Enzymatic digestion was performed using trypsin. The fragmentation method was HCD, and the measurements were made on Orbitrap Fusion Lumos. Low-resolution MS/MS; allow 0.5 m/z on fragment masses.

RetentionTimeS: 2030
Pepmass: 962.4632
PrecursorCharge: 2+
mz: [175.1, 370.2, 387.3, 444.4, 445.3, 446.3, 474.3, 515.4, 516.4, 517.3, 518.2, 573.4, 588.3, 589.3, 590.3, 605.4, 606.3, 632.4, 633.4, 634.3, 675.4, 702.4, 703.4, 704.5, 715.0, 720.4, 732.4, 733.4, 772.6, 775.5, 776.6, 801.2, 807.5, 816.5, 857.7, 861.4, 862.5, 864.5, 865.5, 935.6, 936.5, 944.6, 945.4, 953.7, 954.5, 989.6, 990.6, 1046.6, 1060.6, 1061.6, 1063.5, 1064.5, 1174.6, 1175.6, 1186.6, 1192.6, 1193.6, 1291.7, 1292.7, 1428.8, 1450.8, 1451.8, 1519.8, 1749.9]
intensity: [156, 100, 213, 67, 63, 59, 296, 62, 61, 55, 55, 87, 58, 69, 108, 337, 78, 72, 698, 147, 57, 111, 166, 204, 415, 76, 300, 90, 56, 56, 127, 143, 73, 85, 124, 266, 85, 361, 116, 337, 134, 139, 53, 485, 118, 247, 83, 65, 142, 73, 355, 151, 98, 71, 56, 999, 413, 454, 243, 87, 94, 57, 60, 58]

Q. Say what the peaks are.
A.
| m/z | ion |
|---|---|
| 1192.6 | y11 |
| 633.4 | b6 |
| 953.7 | p-H2O++ |
| 1291.7 | y12 |
| 715.0 | y13++ |
| 1193.6 | y11 13C |
| 864.5 | y8 |
| 1063.5 | y10 |
| 605.4 | a6 |
| 935.6 | y9 |
| 732.4 | b7 |
| 474.3 | y4 |
| 861.4 | b8 |
| 989.6 | b9 |
| 1292.7 | y12 13C |
| 387.3 | y3 |
| 704.5 | a7 |
| 703.4 | y6-NH3 |
| 175.1 | y1 |
| 1064.5 | y10 13C |
| 634.3 | b6 13C |
| 801.2 | y15++ |
| 1060.6 | b10 |
| 936.5 | y9 13C |
| 857.7 | y16++ |
| 865.5 | y8 13C |
| 702.4 | y6-H2O |
| 370.2 | y3-NH3 |
| 1174.6 | y11-H2O |
| 1450.8 | b14 |
| 733.4 | b7 13C |
| 573.4 | y5 |
| 1428.8 | y13 |
| 862.5 | b8 13C |
| 990.6 | b9 13C |
| 720.4 | y6 |
| 807.5 | y7 |
| 1061.6 | b10 13C |
| 1046.6 | y10-NH3 |
| 1519.8 | b15-H2O |
| 1749.9 | b17 |
| 1451.8 | b14 13C |
| 1186.6 | b12-H2O |
| 772.6 | y14++ |

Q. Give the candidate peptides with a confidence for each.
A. [Gln->pyro-Glu]-QVLGDHVEQAGSFVSPDR
How sure: almost certain, 99%

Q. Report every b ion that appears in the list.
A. b6, b7, b8, b9, b10, b14 and b17.

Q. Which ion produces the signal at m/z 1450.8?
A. What appears at m/z 1450.8 is b14, namely the first 14 residues (QVLGDHVEQAGSFV), charge 1+.

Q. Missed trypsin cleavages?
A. Missed cleavages: none.

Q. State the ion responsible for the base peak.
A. m/z: 1192.6 | Ion: y11 | Description: the last 11 residues (EQAGSFVSPDR), charge 1+